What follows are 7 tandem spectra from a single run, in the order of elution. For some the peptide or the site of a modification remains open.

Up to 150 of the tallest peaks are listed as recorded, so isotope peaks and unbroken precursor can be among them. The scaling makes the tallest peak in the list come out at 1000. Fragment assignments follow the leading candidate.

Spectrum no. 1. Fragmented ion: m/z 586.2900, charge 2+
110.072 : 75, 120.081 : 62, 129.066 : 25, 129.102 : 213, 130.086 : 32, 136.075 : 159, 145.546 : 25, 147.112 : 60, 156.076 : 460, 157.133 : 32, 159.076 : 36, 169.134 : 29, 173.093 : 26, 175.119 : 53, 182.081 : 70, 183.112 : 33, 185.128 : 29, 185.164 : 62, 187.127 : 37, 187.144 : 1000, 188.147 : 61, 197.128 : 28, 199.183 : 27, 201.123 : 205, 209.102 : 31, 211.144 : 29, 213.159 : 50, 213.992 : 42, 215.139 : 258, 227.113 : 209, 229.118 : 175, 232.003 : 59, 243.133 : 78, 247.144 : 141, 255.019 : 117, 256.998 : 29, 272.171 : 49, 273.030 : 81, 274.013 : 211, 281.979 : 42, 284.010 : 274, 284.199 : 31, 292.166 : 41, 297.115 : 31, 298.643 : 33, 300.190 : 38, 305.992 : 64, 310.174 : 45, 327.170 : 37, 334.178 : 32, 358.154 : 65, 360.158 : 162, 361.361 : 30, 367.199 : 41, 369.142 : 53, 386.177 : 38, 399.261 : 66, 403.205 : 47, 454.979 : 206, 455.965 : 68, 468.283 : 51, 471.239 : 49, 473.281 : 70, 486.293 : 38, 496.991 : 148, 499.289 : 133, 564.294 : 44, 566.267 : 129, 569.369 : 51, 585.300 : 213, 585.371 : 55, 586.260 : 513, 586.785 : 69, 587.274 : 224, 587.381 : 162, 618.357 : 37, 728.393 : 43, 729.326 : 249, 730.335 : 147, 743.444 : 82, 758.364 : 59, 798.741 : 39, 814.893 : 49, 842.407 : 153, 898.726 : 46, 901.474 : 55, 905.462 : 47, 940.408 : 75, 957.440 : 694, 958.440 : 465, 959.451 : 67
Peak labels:
175.119,y1
403.205,y3
566.267,y4
729.326,y5
842.407,y6
957.440,y7
215.139,b2
386.177,y3-NH3
940.408,y7-NH3
197.128,b2-H2O
187.144,a2
136.075,immonium Y
188.147,a2 13C
730.335,y5 13C
958.440,y7 13C
959.451,y7 13C2
Call: TIN(deam)LYYNNR
Estimated confidence: confident
PTMs: deamidation on N3; Bonds covered: 6 of 8; Source protein: E3 ubiquitin-protein ligase UBR4 (UBR4, Q5T4S7); Organism: Homo sapiens

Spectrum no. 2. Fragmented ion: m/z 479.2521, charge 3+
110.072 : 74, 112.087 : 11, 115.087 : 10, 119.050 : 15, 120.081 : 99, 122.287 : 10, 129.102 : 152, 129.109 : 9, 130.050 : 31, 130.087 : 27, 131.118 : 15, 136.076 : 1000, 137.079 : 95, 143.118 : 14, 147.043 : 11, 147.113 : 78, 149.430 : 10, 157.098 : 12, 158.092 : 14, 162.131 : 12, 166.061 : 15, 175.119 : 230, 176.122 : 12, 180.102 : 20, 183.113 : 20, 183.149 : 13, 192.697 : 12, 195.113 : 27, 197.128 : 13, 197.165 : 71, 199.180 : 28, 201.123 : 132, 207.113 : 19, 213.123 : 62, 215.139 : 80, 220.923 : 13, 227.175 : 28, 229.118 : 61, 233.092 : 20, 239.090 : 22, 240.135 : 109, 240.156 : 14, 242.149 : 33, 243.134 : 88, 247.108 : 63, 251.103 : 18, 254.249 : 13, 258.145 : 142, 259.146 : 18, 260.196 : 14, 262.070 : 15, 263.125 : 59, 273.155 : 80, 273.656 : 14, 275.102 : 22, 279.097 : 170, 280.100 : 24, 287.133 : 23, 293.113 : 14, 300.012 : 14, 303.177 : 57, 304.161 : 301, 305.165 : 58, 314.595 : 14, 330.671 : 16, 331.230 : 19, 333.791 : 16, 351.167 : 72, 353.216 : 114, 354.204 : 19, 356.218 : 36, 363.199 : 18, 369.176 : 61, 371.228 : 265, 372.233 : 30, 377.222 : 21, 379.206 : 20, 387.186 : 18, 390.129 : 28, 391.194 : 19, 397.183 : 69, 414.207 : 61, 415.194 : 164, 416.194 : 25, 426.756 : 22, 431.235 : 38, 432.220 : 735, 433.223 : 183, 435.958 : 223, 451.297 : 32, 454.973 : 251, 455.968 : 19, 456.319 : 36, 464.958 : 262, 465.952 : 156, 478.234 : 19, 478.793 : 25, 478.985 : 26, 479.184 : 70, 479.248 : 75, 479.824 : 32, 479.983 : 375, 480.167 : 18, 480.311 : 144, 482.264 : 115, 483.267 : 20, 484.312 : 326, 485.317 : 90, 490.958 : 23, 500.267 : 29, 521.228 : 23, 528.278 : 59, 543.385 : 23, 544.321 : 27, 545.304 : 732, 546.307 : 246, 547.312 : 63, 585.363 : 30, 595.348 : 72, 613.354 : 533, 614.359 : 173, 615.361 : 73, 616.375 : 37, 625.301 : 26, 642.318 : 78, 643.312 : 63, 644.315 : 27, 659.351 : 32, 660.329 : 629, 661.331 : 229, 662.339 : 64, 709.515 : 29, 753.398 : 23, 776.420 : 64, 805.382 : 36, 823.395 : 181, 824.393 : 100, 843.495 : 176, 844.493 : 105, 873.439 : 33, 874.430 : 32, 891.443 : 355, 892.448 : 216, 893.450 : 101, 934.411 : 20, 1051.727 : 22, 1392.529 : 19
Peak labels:
175.119,y1
304.161,y2
432.220,y3
545.304,y4
273.155,y4++
660.329,y5
330.671,y5++
823.395,y6
258.145,b2
371.228,b3
484.312,b4
613.354,b5
776.420,b6
891.443,b7
158.092,y1-NH3
287.133,y2-NH3
414.207,y3-H2O
415.194,y3-NH3
528.278,y4-NH3
642.318,y5-H2O
805.382,y6-H2O
240.135,b2-H2O
353.216,b3-H2O
354.204,b3-NH3
595.348,b5-H2O
873.439,b7-H2O
456.319,a4
585.363,a5
479.248,parent+++
199.180,internal LL-CO
201.123,internal DL-CO
215.139,internal EL-CO
227.175,internal LL
229.118,internal DL
242.149,internal LQ
243.134,internal EL
251.103,internal YD-CO
275.102,internal EY-H2O
279.097,internal YD
293.113,internal EY
356.218,internal ELL
521.228,internal LEYD
112.087,immonium R-NH3
136.076,immonium Y
137.079,immonium Y 13C
176.122,y1 13C
259.146,b2 13C
273.656,y4++ 13C
280.100,internal YD 13C
305.165,y2 13C
372.233,b3 13C
416.194,y3-NH3 13C
433.223,y3 13C
485.317,b4 13C
546.307,y4 13C
547.312,y4 13C2
614.359,b5 13C
615.361,b5 13C2
661.331,y5 13C
662.339,y5 13C2
824.393,y6 13C
892.448,b7 13C
893.450,b7 13C2
Call: KELLEYDLQQ(deam)R
Estimated confidence: confident
PTMs: deamidation on Q10; Bonds covered: 9 of 10; Source protein: E3 ubiquitin-protein ligase UBR4 (UBR4, Q5T4S7); Organism: Homo sapiens

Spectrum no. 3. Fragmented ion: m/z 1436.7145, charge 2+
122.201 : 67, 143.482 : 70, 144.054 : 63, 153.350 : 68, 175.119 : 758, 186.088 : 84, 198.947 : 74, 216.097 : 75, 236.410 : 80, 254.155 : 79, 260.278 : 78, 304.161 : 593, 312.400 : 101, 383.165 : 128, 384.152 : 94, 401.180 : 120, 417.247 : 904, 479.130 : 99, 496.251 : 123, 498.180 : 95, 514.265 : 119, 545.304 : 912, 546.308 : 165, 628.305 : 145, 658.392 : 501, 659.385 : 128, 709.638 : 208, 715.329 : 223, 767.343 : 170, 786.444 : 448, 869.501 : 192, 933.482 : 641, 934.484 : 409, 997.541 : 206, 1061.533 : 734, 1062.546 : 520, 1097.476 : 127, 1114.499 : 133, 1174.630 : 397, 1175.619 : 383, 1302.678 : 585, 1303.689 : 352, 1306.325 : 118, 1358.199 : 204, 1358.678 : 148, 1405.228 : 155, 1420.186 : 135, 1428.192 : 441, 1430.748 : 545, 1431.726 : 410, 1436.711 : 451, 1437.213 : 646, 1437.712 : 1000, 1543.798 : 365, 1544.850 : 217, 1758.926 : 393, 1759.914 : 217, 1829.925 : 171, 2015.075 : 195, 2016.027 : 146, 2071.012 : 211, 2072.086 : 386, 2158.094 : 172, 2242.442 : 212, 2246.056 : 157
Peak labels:
175.119,y1
304.161,y2
417.247,y3
545.304,y4
658.392,y5
786.444,y6
933.482,y7
1061.533,y8
1174.630,y9
1302.678,y10
1430.748,y11
1543.798,y12
1758.926,y14
1829.925,y15
2158.094,y19
216.097,b3
401.180,b5
514.265,b6
628.305,b7
715.329,b8
1114.499,b13
997.541,y8-CH4SO
383.165,b5-H2O
384.152,b5-NH3
496.251,b6-H2O
1097.476,b13-NH3
1428.192,parent-NH3++
1436.711,parent++
186.088,internal GQ
546.308,y4 13C
934.484,y7 13C
1062.546,y8 13C
1303.689,y10 13C
1437.213,parent++ 13C
1437.712,parent++ 13C2
1759.914,y14 13C
Call: SAGGQLNSSGPSASQLQQLQM(ox)QLQLER
Estimated confidence: confident
PTMs: oxidation on M21; Bonds covered: 19 of 26; Source protein: E3 ubiquitin-protein ligase KCMF1 (KCMF1, Q9P0J7); Organism: Homo sapiens

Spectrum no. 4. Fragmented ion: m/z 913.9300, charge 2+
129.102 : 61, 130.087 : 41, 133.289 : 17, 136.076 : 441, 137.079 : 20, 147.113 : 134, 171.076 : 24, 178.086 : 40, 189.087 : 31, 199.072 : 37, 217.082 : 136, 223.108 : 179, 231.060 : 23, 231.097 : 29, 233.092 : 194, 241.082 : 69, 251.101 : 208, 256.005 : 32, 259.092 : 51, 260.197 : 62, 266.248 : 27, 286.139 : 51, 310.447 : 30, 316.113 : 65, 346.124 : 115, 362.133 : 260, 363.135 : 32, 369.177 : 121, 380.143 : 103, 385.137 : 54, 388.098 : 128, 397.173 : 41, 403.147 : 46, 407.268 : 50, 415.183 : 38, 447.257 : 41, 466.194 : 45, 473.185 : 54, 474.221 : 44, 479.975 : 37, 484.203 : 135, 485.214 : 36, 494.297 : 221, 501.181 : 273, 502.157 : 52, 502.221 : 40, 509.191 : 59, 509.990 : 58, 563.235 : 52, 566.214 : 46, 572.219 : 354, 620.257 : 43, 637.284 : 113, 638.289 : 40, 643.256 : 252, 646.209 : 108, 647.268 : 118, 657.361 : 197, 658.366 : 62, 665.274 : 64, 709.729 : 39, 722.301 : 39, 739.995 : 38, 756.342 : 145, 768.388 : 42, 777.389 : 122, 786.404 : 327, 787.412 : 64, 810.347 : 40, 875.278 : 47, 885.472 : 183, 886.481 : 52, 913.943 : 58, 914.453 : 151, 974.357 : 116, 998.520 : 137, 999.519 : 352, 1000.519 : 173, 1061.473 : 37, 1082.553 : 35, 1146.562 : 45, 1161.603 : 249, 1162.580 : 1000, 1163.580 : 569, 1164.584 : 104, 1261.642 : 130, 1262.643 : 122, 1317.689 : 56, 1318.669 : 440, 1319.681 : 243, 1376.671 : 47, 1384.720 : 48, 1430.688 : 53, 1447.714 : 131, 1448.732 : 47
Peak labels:
147.113,y1
260.197,y2
407.268,y3
494.297,y4
657.361,y5
786.404,y6
885.472,y7
999.519,y8
1162.580,y9
1261.642,y10
1318.669,y11
1447.714,y12
251.101,b2
380.143,b3
509.191,b4
566.214,b5
665.274,b6
129.102,y1-H2O
130.087,y1-NH3
768.388,y6-H2O
1430.688,y12-NH3
233.092,b2-H2O
362.133,b3-H2O
647.268,b6-H2O
223.108,a2
637.284,a6
189.087,internal SE-CO
199.072,internal SE-H2O
217.082,internal SE
231.097,internal EE-CO
241.082,internal EE-H2O
259.092,internal EE
286.139,internal EGV
316.113,internal EEG
346.124,internal SEE
403.147,internal SEEG
415.183,internal EEGV
136.076,immonium Y
137.079,immonium Y 13C
363.135,b3-H2O 13C
638.289,a6 13C
658.366,y5 13C
787.412,y6 13C
886.481,y7 13C
1000.519,y8 13C
1163.580,y9 13C
1164.584,y9 13C2
1262.643,y10 13C
1319.681,y11 13C
Call: YSEEGVYNVQ(deam)YSFIK
Estimated confidence: confident
PTMs: deamidation on Q10; Bonds covered: 13 of 14; Source protein: Palmitoyl-protein thioesterase ABHD10, mitochondrial (ABHD10, Q9NUJ1); Organism: Homo sapiens

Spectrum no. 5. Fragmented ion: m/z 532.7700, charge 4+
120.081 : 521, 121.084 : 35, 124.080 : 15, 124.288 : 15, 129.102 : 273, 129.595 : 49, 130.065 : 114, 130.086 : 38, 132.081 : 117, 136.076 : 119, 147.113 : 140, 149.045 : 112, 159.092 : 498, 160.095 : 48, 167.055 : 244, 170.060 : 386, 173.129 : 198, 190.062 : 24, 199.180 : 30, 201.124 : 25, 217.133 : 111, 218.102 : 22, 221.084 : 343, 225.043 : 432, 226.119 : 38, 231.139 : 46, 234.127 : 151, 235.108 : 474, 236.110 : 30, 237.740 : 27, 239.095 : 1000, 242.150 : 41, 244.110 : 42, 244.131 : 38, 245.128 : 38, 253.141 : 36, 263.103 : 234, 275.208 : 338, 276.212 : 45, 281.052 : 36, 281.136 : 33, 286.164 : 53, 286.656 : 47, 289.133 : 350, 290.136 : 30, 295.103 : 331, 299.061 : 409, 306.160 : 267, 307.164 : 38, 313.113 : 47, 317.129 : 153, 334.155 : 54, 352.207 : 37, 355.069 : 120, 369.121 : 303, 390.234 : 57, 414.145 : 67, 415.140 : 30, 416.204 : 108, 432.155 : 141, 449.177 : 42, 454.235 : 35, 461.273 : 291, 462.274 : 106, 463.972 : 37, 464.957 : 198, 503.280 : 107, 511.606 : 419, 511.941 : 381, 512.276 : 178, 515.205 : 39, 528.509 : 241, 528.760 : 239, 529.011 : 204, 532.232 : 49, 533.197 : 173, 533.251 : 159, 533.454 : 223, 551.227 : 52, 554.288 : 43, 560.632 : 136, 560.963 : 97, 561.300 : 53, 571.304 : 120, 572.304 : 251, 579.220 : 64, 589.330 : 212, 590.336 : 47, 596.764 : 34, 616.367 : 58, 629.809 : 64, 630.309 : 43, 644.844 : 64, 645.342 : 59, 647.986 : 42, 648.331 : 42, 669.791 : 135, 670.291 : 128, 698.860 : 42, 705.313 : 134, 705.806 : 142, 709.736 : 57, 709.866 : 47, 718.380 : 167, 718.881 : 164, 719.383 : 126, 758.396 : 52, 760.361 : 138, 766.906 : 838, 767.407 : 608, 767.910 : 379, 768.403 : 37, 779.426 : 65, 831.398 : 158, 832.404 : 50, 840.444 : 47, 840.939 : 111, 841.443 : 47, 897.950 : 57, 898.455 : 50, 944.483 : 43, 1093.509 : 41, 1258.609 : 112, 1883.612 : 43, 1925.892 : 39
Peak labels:
147.113,y1
275.208,y2
390.234,y3
461.273,y4
231.139,y4++
589.330,y5
644.844,y11++
718.380,y12++
766.906,y13++
511.606,y13+++
840.444,y14++
560.632,y14+++
897.950,y15++
334.155,b2
449.177,b3
129.102,y1-H2O
130.086,y1-NH3
129.595,y2-NH3++
572.304,y5-NH3
286.164,y5-H2O++
286.656,y5-NH3++
709.866,y12-NH3++
758.396,y13-NH3++
669.791,b10-NH3++
705.313,b11-NH3++
306.160,a2
528.509,parent-NH3++++
760.361,internal PFTREE
120.081,immonium F
159.092,immonium W
121.084,immonium F 13C
160.095,immonium W 13C
276.212,y2 13C
307.164,a2 13C
462.274,y4 13C
511.941,y13+++ 13C
512.276,y13+++ 13C2
528.760,parent-NH3++++ 13C
529.011,parent-NH3++++ 13C2
560.963,y14+++ 13C
561.300,y14+++ 13C2
590.336,y5 13C
645.342,y11++ 13C
670.291,b10-NH3++ 13C
718.881,y12++ 13C
719.383,y12++ 13C2
767.407,y13++ 13C
767.910,y13++ 13C2
898.455,y15++ 13C
Call: WFDFPFTREEALQADKK
Estimated confidence: confident
PTMs: none; Bonds covered: 10 of 16; Source protein: E3 ubiquitin-protein ligase UBR4 (UBR4, Q5T4S7); Organism: Homo sapiens

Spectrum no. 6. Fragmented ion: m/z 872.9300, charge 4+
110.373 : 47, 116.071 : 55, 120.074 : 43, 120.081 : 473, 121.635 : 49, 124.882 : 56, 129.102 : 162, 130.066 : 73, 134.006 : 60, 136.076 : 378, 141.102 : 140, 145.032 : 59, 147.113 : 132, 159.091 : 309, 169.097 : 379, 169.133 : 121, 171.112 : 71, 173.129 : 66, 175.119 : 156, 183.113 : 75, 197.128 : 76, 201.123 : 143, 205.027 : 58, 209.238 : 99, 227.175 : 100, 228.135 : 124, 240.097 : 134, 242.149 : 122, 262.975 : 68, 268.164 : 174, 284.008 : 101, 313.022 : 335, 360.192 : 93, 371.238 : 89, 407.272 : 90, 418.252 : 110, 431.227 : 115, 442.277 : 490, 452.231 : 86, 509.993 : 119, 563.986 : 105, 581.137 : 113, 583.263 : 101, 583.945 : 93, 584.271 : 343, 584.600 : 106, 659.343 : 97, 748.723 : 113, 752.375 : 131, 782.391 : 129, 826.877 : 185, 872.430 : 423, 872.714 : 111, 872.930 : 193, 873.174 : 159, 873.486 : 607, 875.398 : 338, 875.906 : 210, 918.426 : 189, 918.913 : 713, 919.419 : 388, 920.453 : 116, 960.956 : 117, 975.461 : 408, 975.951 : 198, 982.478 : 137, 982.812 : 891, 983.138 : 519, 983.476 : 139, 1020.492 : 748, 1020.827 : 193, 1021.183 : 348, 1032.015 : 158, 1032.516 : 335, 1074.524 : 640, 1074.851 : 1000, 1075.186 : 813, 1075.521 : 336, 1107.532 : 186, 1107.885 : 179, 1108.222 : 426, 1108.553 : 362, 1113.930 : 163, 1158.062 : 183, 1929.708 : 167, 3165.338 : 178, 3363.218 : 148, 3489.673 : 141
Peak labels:
175.119,y1
418.252,y3
583.263,y11++
826.877,y15++
875.398,y16++
583.945,y16+++
918.913,y17++
975.461,y18++
1032.015,y19++
982.478,y26+++
1074.524,y28+++
1107.532,y29+++
169.097,b2
268.164,b3
431.227,b4
1032.516,b18-NH3++
141.102,a2
872.930,parent++++
360.192,internal PVY
120.081,immonium F
136.076,immonium Y
159.091,immonium W
873.174,parent++++ 13C
875.906,y16++ 13C
919.419,y17++ 13C
1074.851,y28+++ 13C
1075.186,y28+++ 13C2
1075.521,y28+++ 13C3
Call: APVYLFEQVQHNLLSPPFGWASGSQDSN(deam)SRR
Estimated confidence: leaning
Other possibilities: APVYLFEQVQHNLLSPPFGWASGSQ(deam)DSNSRR, doubtful
Source protein: E3 ubiquitin-protein ligase UBR4 (UBR4, Q5T4S7); Organism: Homo sapiens

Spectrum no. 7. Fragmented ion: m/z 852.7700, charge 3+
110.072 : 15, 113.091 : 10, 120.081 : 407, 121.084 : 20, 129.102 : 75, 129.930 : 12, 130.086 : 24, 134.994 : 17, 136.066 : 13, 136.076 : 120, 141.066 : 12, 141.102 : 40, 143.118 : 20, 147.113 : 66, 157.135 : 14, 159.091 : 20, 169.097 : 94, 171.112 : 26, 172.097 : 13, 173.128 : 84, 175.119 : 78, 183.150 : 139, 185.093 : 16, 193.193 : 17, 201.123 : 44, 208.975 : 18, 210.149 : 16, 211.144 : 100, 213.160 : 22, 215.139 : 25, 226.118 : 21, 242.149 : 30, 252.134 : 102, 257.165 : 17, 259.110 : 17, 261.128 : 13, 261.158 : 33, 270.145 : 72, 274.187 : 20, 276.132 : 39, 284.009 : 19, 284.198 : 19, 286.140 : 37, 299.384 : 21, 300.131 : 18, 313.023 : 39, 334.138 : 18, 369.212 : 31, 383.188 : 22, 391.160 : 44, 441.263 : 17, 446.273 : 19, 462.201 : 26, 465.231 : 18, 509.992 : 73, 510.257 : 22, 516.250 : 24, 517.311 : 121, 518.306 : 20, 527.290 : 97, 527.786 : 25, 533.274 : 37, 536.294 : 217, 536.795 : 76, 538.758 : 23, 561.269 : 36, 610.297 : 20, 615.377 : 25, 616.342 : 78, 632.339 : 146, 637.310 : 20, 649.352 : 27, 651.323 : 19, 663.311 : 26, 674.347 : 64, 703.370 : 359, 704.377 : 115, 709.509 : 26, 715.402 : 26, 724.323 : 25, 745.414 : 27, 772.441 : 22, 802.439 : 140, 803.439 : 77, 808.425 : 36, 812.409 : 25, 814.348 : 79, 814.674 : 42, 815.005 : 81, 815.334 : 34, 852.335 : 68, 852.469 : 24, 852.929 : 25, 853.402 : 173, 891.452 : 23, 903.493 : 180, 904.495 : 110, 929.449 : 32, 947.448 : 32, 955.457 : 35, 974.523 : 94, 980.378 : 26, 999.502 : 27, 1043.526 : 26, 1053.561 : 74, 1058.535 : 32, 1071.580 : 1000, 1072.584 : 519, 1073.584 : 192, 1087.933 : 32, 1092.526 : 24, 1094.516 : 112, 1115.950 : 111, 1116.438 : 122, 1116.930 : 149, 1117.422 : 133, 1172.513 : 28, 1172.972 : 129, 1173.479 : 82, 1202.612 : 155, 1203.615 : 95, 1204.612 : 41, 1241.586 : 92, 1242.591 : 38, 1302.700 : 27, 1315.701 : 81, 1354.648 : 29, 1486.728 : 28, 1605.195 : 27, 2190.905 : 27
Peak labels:
175.119,y1
274.187,y2
446.273,y4
517.311,y5
632.339,y6
703.370,y7
802.439,y8
903.493,y9
974.523,y10
1071.580,y11
536.294,y11++
1202.612,y12
1315.701,y13
276.132,b2
391.160,b3
462.201,b4
561.269,b5
674.347,b6
947.448,b9
1094.516,b10
1241.586,b11
1354.648,b12
257.165,y2-NH3
1053.561,y11-H2O
527.290,y11-H2O++
649.352,y13-H2O++
259.110,b2-NH3
929.449,b9-H2O
533.274,a5
141.102,internal PA-CO
143.118,internal AV-CO
169.097,internal PA
171.112,internal AV
173.128,internal TV-CO
201.123,internal TV
213.160,internal VL
252.134,internal PAT-H2O
261.158,internal FI
270.145,internal PAT
284.198,internal AVL
286.140,internal DAV
369.212,internal PATV
120.081,immonium F
121.084,immonium F 13C
536.795,y11++ 13C
704.377,y7 13C
803.439,y8 13C
904.495,y9 13C
1072.584,y11 13C
1073.584,y11 13C2
1203.615,y12 13C
1204.612,y12 13C2
1242.591,b11 13C
Call: FQDAVLAN(deam)SFFIMPATVADATAVR
Estimated confidence: fairly confident
PTMs: deamidation on N8; Bonds covered: 19 of 23; Source protein: E3 ubiquitin-protein ligase UBR4 (UBR4, Q5T4S7); Organism: Homo sapiens

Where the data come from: Origin (species): Homo sapiens. Protease: trypsin. Fragmentation = HCD.